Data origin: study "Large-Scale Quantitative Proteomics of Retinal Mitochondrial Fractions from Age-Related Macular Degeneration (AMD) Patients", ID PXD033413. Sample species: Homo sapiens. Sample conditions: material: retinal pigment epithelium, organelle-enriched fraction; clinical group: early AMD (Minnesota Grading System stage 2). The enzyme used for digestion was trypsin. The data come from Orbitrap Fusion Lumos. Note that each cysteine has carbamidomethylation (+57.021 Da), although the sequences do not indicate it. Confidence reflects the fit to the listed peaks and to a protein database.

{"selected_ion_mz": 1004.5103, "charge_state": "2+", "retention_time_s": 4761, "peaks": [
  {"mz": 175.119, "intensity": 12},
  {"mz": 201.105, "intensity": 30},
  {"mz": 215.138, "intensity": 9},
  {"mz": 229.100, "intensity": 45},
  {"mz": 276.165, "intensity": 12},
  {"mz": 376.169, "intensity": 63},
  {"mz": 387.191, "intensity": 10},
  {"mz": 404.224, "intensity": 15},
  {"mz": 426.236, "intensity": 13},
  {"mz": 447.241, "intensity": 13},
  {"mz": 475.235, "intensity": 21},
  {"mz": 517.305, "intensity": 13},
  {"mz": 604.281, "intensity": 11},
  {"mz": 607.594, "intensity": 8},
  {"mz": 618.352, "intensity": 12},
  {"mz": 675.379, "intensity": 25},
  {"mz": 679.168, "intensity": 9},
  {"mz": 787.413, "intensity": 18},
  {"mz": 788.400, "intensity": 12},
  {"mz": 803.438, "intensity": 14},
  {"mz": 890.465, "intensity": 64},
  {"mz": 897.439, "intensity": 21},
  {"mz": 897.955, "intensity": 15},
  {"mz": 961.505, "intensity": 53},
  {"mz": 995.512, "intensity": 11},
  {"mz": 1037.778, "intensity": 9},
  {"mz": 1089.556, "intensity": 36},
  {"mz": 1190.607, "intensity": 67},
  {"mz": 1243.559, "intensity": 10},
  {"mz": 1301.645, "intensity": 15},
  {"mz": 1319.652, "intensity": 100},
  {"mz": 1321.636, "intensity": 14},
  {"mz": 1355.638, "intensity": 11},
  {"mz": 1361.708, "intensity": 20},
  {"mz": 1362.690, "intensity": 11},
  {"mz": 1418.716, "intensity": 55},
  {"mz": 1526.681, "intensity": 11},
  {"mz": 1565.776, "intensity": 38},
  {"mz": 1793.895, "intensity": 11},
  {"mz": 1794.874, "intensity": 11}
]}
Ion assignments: 175.119 [y1], 201.105 [int(PM-CO)], 215.138 [b2], 229.100 [int(PM)], 276.165 [y2], 376.169 [int(PMF)], 387.191 [y3-NH3], 404.224 [y3], 475.235 [int(PMFV)], 517.305 [y4], 604.281 [int(PMFVE)], 618.352 [y5], 675.379 [y6], 803.438 [y7], 890.465 [y8], 897.439 [y16^2], 961.505 [y9], 995.512 [parent-H2O^2], 1089.556 [y10], 1190.607 [y11], 1301.645 [y12-H2O], 1319.652 [y12], 1418.716 [y13], 1565.776 [y14], 1793.895 [y16]
Best hit: LTPMFVETQASQGTLQTR
Conf.: 0.99
Modifications: none; Precursor error: -1.7 ppm; Matched intensity: 80%; Bond coverage: 15 of 17; Taxon: Homo sapiens; Neutral mass: 2007.006 Da; Cleavage: one end was not made by the enzyme